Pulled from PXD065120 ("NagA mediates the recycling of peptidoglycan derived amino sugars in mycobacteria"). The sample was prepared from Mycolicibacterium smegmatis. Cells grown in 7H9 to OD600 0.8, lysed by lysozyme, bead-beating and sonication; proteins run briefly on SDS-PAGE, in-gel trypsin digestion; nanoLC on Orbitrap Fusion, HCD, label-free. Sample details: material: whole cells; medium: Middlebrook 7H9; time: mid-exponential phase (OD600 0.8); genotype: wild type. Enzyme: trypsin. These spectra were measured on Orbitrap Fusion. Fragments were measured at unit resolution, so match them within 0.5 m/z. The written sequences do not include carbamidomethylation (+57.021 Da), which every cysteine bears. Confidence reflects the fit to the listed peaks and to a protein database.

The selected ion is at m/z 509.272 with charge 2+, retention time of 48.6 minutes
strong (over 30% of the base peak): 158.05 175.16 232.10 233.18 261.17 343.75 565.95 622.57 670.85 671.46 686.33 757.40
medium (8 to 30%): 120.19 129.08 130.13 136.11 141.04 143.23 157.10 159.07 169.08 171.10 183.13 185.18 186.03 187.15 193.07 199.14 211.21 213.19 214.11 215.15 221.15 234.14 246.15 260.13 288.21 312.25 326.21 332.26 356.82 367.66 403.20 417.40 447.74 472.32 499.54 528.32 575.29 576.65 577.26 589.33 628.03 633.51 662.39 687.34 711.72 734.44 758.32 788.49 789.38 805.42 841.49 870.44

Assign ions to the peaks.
[(233.18, "a2"), (686.33, "y6"), (343.75, "y6++"), (261.17, "b2"), (757.40, "y7"), (175.16, "y1"), (589.33, "y5"), (288.21, "y2"), (687.34, "y6 iso1"), (157.10, "y1-H2O"), (758.32, "y7 iso1"), (417.40, "y3"), (332.26, "b3"), (870.44, "y8")]

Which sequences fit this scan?
FLAPGDELR - 99%

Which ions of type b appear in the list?
b2 and b3.

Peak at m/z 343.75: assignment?
m/z: 343.75 | Ion: y6++ | Description: the last 6 residues (PGDELR), charge 2+